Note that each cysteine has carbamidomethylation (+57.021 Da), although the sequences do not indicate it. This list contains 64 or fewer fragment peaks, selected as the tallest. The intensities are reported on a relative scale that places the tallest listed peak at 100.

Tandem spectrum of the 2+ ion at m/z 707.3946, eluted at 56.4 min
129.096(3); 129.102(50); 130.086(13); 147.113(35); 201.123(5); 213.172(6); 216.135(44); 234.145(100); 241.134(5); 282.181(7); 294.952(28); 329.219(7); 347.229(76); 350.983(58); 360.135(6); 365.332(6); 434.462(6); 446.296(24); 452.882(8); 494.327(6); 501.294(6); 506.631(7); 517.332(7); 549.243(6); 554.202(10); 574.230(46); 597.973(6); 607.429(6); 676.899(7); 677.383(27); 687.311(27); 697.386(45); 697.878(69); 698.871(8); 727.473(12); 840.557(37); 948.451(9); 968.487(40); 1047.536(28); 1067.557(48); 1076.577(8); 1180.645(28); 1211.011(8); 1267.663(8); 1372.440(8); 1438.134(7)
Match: (carb)-CRVDLPLAVLSK
Certainty: 0.99
Molecular formula: C61H108N18O18S
Monoisotopic mass: 1412.7810 Da
Explained intensity: 61%
Bond coverage: 7 of 11
From protein: dCTP pyrophosphatase 1 (DCTPP1, Q9H773)
Residues: 110-121
Order taken from the database: C1-D4, P6-L7
Interpreted peaks: y1-H2O+ at 129.102, y1-NH3+ at 130.086, y1+ at 147.113, int LS at 201.123, y2-H2O+ at 216.135, y2+ at 234.145, int PLA at 282.181, y3-H2O+ at 329.219, y3+ at 347.229, y4+ at 446.296, y5+ at 517.332, b4+ at 574.230, b5+ at 687.311, precursor-NH3++ at 698.871, y7+ at 727.473, y8+ at 840.557, b8+ at 968.487, b9+ at 1067.557, b10+ at 1180.645, b11+ at 1267.663

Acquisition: Species sampled: Homo sapiens. Digest: trypsin. The fragments were produced by HCD.